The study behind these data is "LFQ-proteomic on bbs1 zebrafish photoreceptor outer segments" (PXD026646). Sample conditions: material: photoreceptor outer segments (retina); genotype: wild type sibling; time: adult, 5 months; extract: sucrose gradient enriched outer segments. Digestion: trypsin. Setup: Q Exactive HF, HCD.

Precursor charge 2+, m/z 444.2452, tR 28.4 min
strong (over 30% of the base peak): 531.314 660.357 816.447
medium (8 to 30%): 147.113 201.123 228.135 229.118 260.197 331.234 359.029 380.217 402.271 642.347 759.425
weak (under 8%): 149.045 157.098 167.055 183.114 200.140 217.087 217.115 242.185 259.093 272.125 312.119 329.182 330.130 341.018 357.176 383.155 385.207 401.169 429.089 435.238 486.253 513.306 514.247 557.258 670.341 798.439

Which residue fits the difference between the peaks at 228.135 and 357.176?
A residue mass of 129.043, that of glutamate (E), matches the observed gap of 129.041.

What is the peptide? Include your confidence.
1. AGVEEAALK	0.99

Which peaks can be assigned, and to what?
660.357 [y6]; 531.314 [y5]; 816.447 [y8]; 759.425 [y7]; 642.347 [y6-H2O]; 402.271 [y4]; 260.197 [y2]; 380.217 [y7^2+]; 228.135 [b3]; 147.113 [y1]; 331.234 [y3]; 201.123 [int VE-CO]; 229.118 [int VE]; 401.169 [int EEAA]; 157.098 [int GV]; 312.119 [int EEA-H2O]; 330.130 [int EEA]; 513.306 [y5-H2O]; 272.125 [int EAA]; 557.258 [b6]; 357.176 [b4]; 259.093 [int EE]; 385.207 [int EAAL]; 242.185 [y2-H2O]; 798.439 [y8-H2O]; 200.140 [a3]; 329.182 [a4]; 435.238 [prec-H2O^2+]

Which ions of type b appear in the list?
b3, b4 and b6.

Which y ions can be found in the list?
y1, y2, y3, y4, y5, y6, y7 and y8.

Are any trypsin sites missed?
No missed cleavages.

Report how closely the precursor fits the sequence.
Theoretical m/z = 444.2453, thus error = -0.2 ppm.